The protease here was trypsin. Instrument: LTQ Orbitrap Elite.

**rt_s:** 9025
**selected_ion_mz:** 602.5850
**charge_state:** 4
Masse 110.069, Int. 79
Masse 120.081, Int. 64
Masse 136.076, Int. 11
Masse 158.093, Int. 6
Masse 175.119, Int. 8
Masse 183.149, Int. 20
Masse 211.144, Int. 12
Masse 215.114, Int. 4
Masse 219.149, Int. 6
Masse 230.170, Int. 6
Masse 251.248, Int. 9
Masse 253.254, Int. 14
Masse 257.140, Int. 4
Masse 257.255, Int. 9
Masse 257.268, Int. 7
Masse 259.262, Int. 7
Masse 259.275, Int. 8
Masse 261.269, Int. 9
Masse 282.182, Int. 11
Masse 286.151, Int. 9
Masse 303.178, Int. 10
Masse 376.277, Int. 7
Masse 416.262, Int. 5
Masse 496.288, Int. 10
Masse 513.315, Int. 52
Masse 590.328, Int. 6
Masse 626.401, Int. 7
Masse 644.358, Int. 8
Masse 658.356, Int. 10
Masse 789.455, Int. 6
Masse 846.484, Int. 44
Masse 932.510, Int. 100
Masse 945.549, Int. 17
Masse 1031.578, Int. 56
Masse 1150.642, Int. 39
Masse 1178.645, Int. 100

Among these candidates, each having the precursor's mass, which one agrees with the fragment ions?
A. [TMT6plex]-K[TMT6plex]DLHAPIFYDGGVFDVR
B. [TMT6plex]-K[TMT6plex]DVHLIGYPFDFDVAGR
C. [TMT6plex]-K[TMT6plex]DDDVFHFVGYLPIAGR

[TMT6plex]-K[TMT6plex]DDDVFHFVGYLPIAGR, candidate C.

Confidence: 99%
Ions assigned: 110.069 immonium H | 120.081 immonium F | 136.076 immonium Y | 158.093 y1-NH3 | 175.119 y1 | 183.149 int(LP-CO) | 211.144 int(LP) | 215.114 y2-NH3 | 230.170 cleaved tag | 282.182 int(PIA) | 286.151 y3-NH3 | 303.178 y3 | 416.262 y4 | 496.288 y5-NH3 | 513.315 y5 | 626.401 y6 | 658.356 b7++ | 789.455 y7 | 846.484 y8 | 932.510 b4 | 945.549 y9 | 1031.578 b5 | 1178.645 b6